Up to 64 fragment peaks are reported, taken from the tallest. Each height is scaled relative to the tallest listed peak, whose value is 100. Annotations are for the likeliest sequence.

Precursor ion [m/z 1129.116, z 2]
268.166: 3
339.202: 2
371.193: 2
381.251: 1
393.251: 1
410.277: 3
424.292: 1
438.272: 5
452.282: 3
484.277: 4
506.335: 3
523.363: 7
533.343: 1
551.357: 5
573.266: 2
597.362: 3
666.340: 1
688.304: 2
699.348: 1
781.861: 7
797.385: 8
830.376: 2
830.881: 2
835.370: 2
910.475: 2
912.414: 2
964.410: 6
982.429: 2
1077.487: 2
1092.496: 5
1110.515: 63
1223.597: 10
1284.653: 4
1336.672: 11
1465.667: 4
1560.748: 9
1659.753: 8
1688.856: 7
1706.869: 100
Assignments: 666.340 -> y5; 797.385 -> y6 +M; 912.414 -> y7 +D; 1110.515 -> y9 +PT; 1223.597 -> y10 +I; 1336.672 -> y11 +I; 1706.869 -> y15; 910.475 -> y16++ +I; 438.272 -> b5; 551.357 -> b6 +I; 1092.496 -> y9-H2O; 1688.856 -> y15-H2O; 533.343 -> b6-H2O; 410.277 -> a5; 523.363 -> a6; 268.166 -> internal GPL; 371.193 -> internal PSSV; 381.251 -> internal GPLI; 484.277 -> internal PSSVI; 573.266 -> internal PTDMK; 597.362 -> internal PSSVII
Possible identities:
#1 AVGPLIPSSVIIPTDMKDFEK (confidence 0.90)
Molecular formula: C103H169N23O31S
Explained intensity: 80%
Taxon: Toxoplasma gondii
Observed mass: 2256.217 Da

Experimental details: Species listed for the study: Homo sapiens and Toxoplasma gondii RH. Peptides were generated by digestion with trypsin. The data come from Q Exactive HF.